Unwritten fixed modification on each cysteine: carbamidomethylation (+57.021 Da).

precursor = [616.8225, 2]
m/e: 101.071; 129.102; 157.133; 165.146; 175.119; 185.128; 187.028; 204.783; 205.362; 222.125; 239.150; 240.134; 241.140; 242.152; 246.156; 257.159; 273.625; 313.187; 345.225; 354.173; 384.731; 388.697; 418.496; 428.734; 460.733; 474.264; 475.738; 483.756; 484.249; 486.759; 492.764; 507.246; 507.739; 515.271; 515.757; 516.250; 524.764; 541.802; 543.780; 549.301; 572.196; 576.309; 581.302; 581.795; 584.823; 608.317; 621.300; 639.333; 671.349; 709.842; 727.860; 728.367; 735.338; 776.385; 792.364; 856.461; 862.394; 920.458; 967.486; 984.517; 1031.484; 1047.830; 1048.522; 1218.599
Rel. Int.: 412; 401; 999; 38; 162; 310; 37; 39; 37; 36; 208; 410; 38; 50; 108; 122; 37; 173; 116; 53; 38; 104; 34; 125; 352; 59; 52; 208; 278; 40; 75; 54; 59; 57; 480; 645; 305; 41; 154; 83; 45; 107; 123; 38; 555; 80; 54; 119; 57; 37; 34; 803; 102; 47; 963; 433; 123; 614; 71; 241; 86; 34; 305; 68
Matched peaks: 175.12 = y1, 246.16 = y2, 345.23 = y3, 474.26 = y4, 621.30 = y5, 735.34 = y6, 792.36 = y7, 920.46 = y8, 460.73 = y8^2, 1048.52 = y9, 524.76 = y9^2, 581.30 = y10^2, 185.13 = b2, 313.19 = b3, 671.35 = y6-CH4SO, 728.37 = y7-CH4SO, 856.46 = y8-CH4SO, 428.73 = y8-CH4SO^2, 984.52 = y9-CH4SO, 1031.48 = y9-NH3, 492.76 = y9-CH4SO^2, 515.76 = y9-H2O^2, 516.25 = y9-NH3^2, 241.14 = b5-NH3^2, 157.13 = a2, 584.82 = prec-CH4SO^2, 608.32 = prec-NH3^2, 257.16 = internal QK, 101.07 = imm Q
Leading candidate: AIQKGNM[Oxidation]EVAR
Match probability: 0.99
Other candidates: nothing close
Molecular formula: C50H89N17O17S
Monoisotopic mass: 1231.6343 Da
Explained intensity: 73%
Bond coverage: 10 of 10
Protein: Charged multivesicular body protein 1b (CHMP1B, Q7LBR1)
Protein positions: 39-49
Order taken from the database: none

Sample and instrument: The sample was taken from Homo sapiens. Enzyme: trypsin. Fragmentation method: HCD.